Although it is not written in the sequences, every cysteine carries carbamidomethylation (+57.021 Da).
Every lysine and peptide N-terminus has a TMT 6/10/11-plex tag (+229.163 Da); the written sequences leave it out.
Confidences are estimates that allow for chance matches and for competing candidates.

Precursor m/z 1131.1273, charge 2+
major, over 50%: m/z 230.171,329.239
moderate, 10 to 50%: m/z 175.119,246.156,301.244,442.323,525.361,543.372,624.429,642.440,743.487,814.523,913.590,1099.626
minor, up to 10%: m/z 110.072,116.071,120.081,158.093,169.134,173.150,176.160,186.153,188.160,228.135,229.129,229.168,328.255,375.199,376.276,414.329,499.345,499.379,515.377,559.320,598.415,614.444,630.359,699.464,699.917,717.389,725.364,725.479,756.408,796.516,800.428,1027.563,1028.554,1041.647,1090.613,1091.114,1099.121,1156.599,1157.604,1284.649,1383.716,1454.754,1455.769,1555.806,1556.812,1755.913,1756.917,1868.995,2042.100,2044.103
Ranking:
1) VLTVTAVQENLM[+15.9949]SALAEAR	99%
Precursor error: +4.5 ppm; Bond coverage: 14 of 18; Taxon: Mus musculus; Neutral mass: 2260.240 Da
Explained peaks: [(158.09, "y(1)-NH3"), (175.12, "y(1)"), (228.14, "int. VQ"), (229.13, "y(2)-NH3"), (230.17, "tag ion"), (246.16, "y(2)"), (301.24, "a(1)"), (329.24, "b(1)"), (375.20, "y(3)"), (414.33, "a(2)"), (442.32, "b(2)"), (515.38, "a(3)"), (525.36, "b(3)-H2O"), (543.37, "b(3)"), (559.32, "y(5)"), (614.44, "a(4)"), (624.43, "b(4)-H2O"), (630.36, "y(6)"), (642.44, "b(4)"), (717.39, "y(7)"), (725.48, "b(5)-H2O"), (743.49, "b(5)"), (796.52, "b(6)-H2O"), (800.43, "y(8)-CH4SO"), (814.52, "b(6)"), (913.59, "b(7)"), (1041.65, "b(8)"), (1099.12, "precursor-CH4SO^2+"), (1099.63, "precursor-CH4SO^2+ 13C"), (1156.60, "y(11)-CH4SO"), (1284.65, "y(12)-CH4SO"), (1383.72, "y(13)-CH4SO"), (1454.75, "y(14)-CH4SO"), (1455.77, "y(14)-CH4SO 13C"), (1555.81, "y(15)-CH4SO"), (1556.81, "y(15)-CH4SO 13C")]

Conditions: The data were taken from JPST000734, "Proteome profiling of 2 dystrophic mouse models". The analysed material came from Mus musculus. Cleaved with trypsin. Acquisition details: instrument Q Exactive, fragmentation HCD.